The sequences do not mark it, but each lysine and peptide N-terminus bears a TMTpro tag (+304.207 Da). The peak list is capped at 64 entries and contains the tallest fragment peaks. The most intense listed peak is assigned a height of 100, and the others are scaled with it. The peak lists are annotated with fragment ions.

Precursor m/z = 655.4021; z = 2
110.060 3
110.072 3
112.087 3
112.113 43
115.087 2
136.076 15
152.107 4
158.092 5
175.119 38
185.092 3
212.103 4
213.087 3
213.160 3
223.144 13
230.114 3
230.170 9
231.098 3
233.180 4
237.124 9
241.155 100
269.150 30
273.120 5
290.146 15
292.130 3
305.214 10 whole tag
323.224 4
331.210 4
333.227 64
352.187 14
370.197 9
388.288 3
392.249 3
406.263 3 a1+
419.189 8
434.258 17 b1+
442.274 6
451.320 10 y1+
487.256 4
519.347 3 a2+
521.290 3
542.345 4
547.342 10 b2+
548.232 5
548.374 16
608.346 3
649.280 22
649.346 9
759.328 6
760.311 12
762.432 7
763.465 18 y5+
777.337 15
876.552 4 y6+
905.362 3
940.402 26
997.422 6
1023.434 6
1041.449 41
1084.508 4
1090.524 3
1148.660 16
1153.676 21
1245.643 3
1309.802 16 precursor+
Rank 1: ELP(ox)AAGK - 20%; EGASLPK - 5%
Different peptides fit this precursor.
Neutral mass: 1308.790 Da

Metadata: Sample origin: Homo sapiens. Protease for the digest: trypsin. The instrument in this experiment was Q Exactive HF-X. These are deconvoluted peaks, so an ion of higher charge, the precursor included, can appear at its 1+ m/z.